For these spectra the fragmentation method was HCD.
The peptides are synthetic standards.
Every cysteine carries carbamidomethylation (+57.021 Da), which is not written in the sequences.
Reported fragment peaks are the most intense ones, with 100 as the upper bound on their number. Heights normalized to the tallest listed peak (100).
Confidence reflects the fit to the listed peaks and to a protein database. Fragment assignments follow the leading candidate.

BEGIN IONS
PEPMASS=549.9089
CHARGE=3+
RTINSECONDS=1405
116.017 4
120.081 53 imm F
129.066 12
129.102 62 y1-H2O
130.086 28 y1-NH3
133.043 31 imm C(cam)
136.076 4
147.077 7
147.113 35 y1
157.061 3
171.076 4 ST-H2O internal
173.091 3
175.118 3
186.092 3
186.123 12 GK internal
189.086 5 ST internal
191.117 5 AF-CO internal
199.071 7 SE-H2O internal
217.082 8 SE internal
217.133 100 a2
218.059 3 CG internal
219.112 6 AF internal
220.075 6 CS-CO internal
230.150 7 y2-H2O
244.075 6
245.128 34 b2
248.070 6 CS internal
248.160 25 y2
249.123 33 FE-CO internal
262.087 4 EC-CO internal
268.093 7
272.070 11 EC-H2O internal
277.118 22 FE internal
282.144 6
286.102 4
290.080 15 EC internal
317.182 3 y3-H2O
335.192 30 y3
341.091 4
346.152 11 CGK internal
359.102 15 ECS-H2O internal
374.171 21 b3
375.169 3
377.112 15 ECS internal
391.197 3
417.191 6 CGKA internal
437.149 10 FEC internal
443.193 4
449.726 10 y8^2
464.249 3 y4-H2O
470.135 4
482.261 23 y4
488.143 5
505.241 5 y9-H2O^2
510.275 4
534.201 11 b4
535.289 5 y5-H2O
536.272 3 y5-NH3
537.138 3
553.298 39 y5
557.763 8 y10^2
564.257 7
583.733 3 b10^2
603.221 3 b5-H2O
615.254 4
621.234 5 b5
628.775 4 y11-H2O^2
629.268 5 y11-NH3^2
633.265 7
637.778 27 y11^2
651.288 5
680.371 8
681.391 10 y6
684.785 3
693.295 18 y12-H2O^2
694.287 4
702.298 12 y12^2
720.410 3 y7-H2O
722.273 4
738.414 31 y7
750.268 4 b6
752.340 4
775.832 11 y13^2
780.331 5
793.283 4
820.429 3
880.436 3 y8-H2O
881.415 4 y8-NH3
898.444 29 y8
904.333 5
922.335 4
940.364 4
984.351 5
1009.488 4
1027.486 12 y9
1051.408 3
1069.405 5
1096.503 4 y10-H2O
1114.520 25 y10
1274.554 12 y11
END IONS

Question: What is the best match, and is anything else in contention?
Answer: PFECSECGKAFSTK [0.99]